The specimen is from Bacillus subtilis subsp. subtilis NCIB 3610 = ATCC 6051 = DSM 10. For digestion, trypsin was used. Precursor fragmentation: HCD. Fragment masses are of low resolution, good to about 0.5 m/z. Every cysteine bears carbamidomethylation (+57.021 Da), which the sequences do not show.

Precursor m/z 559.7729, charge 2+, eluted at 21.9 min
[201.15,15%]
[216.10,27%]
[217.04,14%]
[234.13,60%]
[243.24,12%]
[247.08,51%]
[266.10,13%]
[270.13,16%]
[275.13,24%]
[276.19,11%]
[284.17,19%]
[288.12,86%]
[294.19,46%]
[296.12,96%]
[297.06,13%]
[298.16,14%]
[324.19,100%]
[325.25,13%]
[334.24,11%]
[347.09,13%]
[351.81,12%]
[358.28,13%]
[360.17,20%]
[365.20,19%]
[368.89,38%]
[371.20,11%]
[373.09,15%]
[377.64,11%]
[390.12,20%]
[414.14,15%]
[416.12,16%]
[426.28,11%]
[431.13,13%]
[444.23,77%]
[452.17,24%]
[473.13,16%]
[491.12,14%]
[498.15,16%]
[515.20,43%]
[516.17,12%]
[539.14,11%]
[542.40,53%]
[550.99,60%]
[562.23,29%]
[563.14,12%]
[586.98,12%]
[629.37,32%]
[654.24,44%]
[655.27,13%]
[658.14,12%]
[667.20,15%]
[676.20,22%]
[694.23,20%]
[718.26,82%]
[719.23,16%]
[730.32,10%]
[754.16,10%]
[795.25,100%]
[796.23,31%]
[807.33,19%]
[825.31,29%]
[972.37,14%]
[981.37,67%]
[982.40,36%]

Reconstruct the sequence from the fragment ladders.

Precursor neutral mass is 1117.531 Da (m/z 559.7729, charge state 2+).

In the y series, reading runs from the C-terminus and begins at water plus a proton (19.018):
y2 294.19: +275.17 = a gap consistent with C(+57.02) + D, or F + K/Q, or K/Q + M(+15.99)
y3 365.20: +71.01 = A
y4 452.17: +86.97 = S
y6 694.23: +242.06 = a gap consistent with E + L/I, or K/Q + N
y7 795.25: +101.02 = T
y8 981.37: +186.12 = W
The last y ion falls 137.17 short of MH+, which corresponds to H

b ions: N-terminus first, starting mass one proton (1.007):
b2 324.19: +323.18 = a gap consistent with C(+57.02) + Y, or H + W
b4 539.14: +214.95 = a gap consistent with K/Q + S, or N + T
b5 667.20: +128.06 = K/Q
b6 754.16: +86.96 = S
b7 825.31: +71.15 = A
b8 972.37: +147.06 = F
Gap from the last b ion to MH+ - H2O: 128.16 = K/Q

From b 539.14, y 694.23 and the neutral mass: 113.82 = N

The spectrum is assigned to HWTNQSAFK, calculated mass 1117.530 Da. Telling K from Q takes more than these masses.

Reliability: 0.99
Ion assignments: 324.19: b2, 795.25: y7, 296.12: a2, 981.37: y8, 550.99: precursor-H2O 2+, 294.19: y2, 982.40: y8 isotope, 796.23: y7 isotope, 825.31: b7, 562.23: y5-H2O, 452.17: y4, 694.23: y6, 365.20: y3, 807.33: b7-H2O, 667.20: b5, 972.37: b8, 347.09: y3-H2O, 563.14: y5-H2O isotope, 539.14: b4, 754.16: b6